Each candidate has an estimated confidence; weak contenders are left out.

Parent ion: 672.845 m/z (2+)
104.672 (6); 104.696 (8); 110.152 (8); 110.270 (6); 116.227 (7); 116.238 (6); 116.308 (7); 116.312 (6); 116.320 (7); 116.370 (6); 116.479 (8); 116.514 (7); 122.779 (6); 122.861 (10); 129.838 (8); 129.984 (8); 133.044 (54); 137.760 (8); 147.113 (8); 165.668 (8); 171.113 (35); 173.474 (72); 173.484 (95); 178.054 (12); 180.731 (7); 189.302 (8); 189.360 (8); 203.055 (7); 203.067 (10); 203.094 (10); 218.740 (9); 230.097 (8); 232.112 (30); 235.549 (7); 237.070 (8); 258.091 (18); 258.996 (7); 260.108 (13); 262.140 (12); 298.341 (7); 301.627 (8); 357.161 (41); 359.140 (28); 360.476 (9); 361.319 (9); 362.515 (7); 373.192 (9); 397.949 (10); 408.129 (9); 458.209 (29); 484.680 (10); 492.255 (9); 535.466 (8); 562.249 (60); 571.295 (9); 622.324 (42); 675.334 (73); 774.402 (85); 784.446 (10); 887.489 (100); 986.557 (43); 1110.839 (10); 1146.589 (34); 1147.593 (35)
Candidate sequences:
1. TPC(+57.02)VLVLGNEDK [0.99]
Molecular formula: C57H97N15O20S
Theoretical neutral mass: 1343.6755 Da
Backbone bonds with an ion: 9 of 11
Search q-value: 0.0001
Taxon: Nitratidesulfovibrio vulgaris
Neutral mass: 1343.675 Da
Order taken from the database: G8-E10
Interpreted peaks:
104.672 (6) "unassigned"; 104.696 (8) "unassigned"; 110.152 (8) "unassigned"; 110.270 (6) "unassigned"; 116.227 (7) "unassigned"; 116.238 (6) "unassigned"; 116.308 (7) "unassigned"; 116.312 (6) "unassigned"; 116.320 (7) "unassigned"; 116.370 (6) "unassigned"; 116.479 (8) "unassigned"; 116.514 (7) "unassigned"; 122.779 (6) "unassigned"; 122.861 (10) "unassigned"; 129.838 (8) "unassigned"; 129.984 (8) "unassigned"; 133.044 (54) "imm C(cam)"; 137.760 (8) "unassigned"; 147.113 (8) "y1"; 165.668 (8) "unassigned"; 171.113 (35) "a2"; 173.474 (72) "unassigned"; 173.484 (95) "unassigned"; 178.054 (12) "unassigned"; 180.731 (7) "unassigned"; 189.302 (8) "unassigned"; 189.360 (8) "unassigned"; 203.055 (7) "unassigned"; 203.067 (10) "unassigned"; 203.094 (10) "unassigned"; 218.740 (9) "unassigned"; 230.097 (8) "internal PC(+57.02)-28"; 232.112 (30) "internal C(+57.02)V-28"; 235.549 (7) "unassigned"; 237.070 (8) "unassigned"; 258.091 (18) "internal PC(+57.02)"; 258.996 (7) "unassigned"; 260.108 (13) "internal C(+57.02)V"; 262.140 (12) "y2"; 298.341 (7) "unassigned"; 301.627 (8) "unassigned"; 357.161 (41) "internal PC(+57.02)V"; 359.140 (28) "b3"; 360.476 (9) "unassigned"; 361.319 (9) "unassigned"; 362.515 (7) "unassigned"; 373.192 (9) "internal C(+57.02)VL"; 397.949 (10) "unassigned"; 408.129 (9) "unassigned"; 458.209 (29) "b4"; 484.680 (10) "unassigned"; 492.255 (9) "unassigned"; 535.466 (8) "unassigned"; 562.249 (60) "y5"; 571.295 (9) "b5"; 622.324 (42) "y11(2+)"; 675.334 (73) "y6"; 774.402 (85) "y7"; 784.446 (10) "unassigned"; 887.489 (100) "y8"; 986.557 (43) "y9"; 1110.839 (10) "unassigned"; 1146.589 (34) "y10"; 1147.593 (35) "y10+i"

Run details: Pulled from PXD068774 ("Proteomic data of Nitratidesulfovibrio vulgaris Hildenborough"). The biological source of the sample is Nitratidesulfovibrio vulgaris str. Hildenborough. The study examines how the sulfonamide antibiotic sulfamethoxazole (SMX) affects the physiology and proteome of the sulfate-reducing bacterium Nitratidesulfovibrio vulgaris Hildenborough, which transforms SMX anaerobically. Triplicate cultures grown on hydrogen plus acetate with sulfate, with or without 100 µM SMX, and SMX cultures grown with lactate and sulfate were harvested in stationary phase for label-free shotgun proteomics. Conditions of this sample: strain: Hildenborough DSM 644; material: whole cell pellet; treatment: no sulfamethoxazole; dose: 0 µM; medium: hydrogen, acetate, sulfate; time: day 31, late stationary phase; extract: tryptic digest of crude extract. Enzyme used for proteolysis: trypsin. Instrument: Orbitrap Fusion (fragmentation by HCD).